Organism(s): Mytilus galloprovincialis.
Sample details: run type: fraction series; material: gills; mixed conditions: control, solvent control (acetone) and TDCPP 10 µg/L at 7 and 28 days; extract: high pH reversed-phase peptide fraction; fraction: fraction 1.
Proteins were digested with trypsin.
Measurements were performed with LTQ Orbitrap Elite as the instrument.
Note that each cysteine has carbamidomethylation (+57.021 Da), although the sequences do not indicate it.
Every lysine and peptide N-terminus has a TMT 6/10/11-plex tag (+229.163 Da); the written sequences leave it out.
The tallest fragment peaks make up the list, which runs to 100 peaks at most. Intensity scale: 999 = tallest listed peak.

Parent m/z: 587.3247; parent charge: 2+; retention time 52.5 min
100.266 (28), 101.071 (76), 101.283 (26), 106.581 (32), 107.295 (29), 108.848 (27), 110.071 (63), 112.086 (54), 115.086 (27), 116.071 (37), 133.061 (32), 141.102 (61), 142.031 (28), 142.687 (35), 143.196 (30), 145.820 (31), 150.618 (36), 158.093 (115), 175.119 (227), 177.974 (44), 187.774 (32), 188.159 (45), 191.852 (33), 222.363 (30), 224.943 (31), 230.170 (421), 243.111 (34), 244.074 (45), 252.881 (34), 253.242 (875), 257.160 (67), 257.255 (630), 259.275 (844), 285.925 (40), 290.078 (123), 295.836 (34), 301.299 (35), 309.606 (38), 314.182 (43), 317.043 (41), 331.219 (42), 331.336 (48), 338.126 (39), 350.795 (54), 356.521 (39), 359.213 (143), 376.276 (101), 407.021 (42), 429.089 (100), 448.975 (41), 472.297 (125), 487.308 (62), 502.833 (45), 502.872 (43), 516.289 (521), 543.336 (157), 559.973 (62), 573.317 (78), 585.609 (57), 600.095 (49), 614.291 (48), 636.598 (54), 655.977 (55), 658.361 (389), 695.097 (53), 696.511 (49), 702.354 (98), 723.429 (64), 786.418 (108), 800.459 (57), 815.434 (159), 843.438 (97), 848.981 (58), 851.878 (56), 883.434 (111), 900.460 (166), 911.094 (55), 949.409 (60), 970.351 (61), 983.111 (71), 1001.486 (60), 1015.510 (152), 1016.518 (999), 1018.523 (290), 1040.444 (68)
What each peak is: 175.119 y1 +R | 516.289 y5 | 702.354 y7 +AD | 815.434 y8 +I | 359.213 b1 +E | 472.297 b2 +I | 543.336 b3 +A | 658.361 b4 +D | 786.418 b5 +Q | 843.438 b6 +G | 900.460 b7 +G | 158.093 y1-NH3 | 257.160 y2-NH3 | 314.182 y3-NH3 | 614.291 y6-NH3 | 883.434 b7-NH3 | 331.219 a1 | 243.111 internal QGG | 101.071 Imm-Q | 112.086 Imm-R-NH3 | 230.170 cleaved tag
Best match: EIADQGGVR, confident, 99%
Modifications: only the fixed ones; Calculated mass: 1172.6352 Da; Error: -0.3 ppm; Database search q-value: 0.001; Measured neutral mass: 1172.635 Da; Residues whose order the peaks leave open: none